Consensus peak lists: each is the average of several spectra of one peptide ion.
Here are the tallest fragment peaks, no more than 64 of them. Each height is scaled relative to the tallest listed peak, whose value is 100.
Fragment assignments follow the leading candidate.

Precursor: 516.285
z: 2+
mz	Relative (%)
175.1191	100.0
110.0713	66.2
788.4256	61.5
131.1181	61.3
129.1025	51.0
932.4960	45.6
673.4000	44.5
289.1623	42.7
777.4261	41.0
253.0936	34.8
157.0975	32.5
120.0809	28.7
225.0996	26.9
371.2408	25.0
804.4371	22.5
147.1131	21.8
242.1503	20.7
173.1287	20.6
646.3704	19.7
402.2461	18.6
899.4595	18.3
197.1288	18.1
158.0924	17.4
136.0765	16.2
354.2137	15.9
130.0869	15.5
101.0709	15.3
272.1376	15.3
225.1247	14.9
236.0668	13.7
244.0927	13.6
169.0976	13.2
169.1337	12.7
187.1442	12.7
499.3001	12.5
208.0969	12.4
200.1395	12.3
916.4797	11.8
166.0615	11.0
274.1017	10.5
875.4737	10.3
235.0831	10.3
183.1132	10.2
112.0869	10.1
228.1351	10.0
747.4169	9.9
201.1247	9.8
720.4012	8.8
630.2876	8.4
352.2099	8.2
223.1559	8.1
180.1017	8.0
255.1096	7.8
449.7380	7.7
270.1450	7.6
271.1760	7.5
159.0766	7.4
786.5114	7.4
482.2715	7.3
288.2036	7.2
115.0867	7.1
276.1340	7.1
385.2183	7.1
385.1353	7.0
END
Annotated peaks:
y1 +R: 175.1191
y3 +PV: 371.2408
y4 +Q: 499.3001
y5 +F: 646.3704
y6 +T: 747.4169
y7 +G: 804.4371
y8 +A: 875.4737
y9 +G: 932.4960
b2 +VG: 157.0975
b3 +A: 228.1351
y1-17: 158.0924
y3-17: 354.2137
y4-17: 482.2715
a2: 129.1025
a3: 200.1395
Q immonium: 101.0709
R-17 immonium: 112.0869
F immonium: 120.0809
Proposed sequence: VGAGTFQPVR 0.99
Cleavages seen: 8 of 9
Organism: Escherichia coli

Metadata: The origin of the sample is Escherichia coli. Dissociation method: HCD.